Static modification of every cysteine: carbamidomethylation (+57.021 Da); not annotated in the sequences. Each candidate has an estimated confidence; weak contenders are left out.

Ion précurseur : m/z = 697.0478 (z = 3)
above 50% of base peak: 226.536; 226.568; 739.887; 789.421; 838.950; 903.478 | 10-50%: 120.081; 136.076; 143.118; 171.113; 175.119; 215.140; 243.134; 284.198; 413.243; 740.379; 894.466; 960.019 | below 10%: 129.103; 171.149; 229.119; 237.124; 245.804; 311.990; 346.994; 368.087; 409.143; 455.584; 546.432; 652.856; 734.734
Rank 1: GLLEVVSSSAEFESIPIRR (confidence 0.90)
PTMs: none
Calculated monoisotopic mass: 2088.1215 Da
Mass error: +0.0 ppm
Intensity explained: 59%
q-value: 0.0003
Residues the ladder does not order: G1-L2, S9-R18
What each peak is:
| m/z | ion |
|---|---|
| 789.42 | y14++ |
| 838.95 | y15++ |
| 739.89 | y13++ |
| 903.48 | y16++ |
| 143.12 | a2 |
| 243.13 | int. LE |
| 175.12 | y1 |
| 171.11 | b2 |
| 960.02 | y17++ |
| 284.20 | b3 |
| 120.08 | imm F |
| 215.14 | int. LE-CO |
| 413.24 | b4 |
| 894.47 | y16-H2O++ |
| 652.86 | y11++ |
| 229.12 | int. EV |

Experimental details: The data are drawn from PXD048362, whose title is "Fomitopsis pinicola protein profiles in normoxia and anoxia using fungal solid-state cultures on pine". Organism(s): Fomitopsis pinicola. Proteins were digested with trypsin. Mass spectrometer: Orbitrap Exploris 480.